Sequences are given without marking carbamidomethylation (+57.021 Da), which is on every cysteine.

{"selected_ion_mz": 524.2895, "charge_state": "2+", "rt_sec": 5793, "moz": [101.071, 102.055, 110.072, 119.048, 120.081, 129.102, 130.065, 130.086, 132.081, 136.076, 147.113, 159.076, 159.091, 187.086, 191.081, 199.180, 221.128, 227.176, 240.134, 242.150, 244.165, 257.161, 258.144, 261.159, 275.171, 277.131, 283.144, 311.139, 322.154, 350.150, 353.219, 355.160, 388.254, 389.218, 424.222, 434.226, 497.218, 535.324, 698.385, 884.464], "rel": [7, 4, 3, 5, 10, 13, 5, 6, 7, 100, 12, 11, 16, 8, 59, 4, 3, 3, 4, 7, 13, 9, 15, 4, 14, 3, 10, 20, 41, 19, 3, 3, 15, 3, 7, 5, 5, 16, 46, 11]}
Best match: DAYDIIIPK, probability 0.90
Error: -0.3 ppm
Explained intensity: 28%
Order not fixed by the main ion series: D1-I7
Fragment annotation: y1-H2O = 129.102, y1-NH3 = 130.086, immonium Y = 136.076, y1 = 147.113, a2 = 159.076, y2 = 244.165

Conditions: For digestion, trypsin was used. The fragments were produced by HCD.